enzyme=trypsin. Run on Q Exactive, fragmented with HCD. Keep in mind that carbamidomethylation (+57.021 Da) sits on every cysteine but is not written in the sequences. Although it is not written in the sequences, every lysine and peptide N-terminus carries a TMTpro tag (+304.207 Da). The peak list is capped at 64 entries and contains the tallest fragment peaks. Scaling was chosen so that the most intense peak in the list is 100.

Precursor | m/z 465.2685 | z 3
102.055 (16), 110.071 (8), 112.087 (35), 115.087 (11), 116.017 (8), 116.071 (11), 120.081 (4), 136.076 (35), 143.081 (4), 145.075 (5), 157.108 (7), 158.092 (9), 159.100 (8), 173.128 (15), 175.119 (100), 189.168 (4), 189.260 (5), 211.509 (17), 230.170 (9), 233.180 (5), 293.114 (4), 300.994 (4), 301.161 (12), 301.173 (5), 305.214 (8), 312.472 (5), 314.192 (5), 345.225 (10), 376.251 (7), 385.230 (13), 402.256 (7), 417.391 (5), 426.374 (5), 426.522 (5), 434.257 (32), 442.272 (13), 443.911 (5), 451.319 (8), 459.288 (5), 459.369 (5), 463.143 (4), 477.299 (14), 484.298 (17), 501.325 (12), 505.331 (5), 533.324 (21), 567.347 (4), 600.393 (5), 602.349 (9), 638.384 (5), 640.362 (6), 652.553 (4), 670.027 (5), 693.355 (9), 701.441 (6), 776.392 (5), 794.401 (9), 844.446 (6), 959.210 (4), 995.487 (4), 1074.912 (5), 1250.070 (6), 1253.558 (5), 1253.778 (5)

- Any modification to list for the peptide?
  No, nothing to report.

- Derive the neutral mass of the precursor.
  Using (m/z − 1.00728) × 3, the mass is 1392.784 Da.

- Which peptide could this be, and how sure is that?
  EVCTVVARR, probability 0.99

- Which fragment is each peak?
  immonium E 102.055, immonium R-NH3 112.087, y1-H2O 157.108, y1-NH3 158.092, y1 175.119, whole tag 305.214, y2-NH3 314.192, y3-NH3 385.230, y3 402.256, b1 434.257, y4-NH3 484.298, y4 501.325, a2 505.331, b2 533.324, y5 600.393, b3 693.355, y6 701.441, b4-H2O 776.392, b4 794.401, y7-NH3 844.446

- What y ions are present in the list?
  y1, y3, y4, y5 and y6.

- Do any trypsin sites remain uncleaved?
  1 skipped, after R8.